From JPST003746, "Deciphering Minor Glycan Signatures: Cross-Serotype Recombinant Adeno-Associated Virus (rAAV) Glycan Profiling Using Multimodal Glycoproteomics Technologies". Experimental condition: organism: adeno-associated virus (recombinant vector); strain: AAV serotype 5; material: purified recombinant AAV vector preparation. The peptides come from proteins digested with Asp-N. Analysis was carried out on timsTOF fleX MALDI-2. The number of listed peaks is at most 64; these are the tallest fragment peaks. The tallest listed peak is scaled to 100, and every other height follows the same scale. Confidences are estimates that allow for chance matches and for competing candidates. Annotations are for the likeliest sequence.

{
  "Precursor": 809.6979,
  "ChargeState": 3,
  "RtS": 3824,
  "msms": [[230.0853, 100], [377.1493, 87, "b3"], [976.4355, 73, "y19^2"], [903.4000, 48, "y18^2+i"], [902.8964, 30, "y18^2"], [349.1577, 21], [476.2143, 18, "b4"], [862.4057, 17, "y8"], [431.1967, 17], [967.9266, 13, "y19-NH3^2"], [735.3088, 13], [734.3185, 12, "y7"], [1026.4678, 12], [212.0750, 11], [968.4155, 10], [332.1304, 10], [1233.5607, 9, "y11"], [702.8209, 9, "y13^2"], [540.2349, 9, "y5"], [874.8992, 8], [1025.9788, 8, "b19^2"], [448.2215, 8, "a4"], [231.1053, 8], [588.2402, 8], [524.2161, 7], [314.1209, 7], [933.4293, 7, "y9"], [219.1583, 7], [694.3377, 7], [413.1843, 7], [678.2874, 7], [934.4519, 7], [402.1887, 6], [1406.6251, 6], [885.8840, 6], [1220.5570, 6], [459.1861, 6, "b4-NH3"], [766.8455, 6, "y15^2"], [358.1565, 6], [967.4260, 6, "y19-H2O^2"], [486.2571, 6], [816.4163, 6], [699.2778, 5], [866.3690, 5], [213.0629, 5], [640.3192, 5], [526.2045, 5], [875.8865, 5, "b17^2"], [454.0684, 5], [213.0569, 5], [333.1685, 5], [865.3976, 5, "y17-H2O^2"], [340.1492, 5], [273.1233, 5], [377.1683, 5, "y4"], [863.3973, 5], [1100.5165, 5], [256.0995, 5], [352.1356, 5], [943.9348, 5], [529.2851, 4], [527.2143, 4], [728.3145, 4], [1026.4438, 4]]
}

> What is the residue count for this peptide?
A total of 23 residues.

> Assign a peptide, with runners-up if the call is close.
DNFVFGQSGAGNNWAKGHYTEGA
Assignment confidence: 99%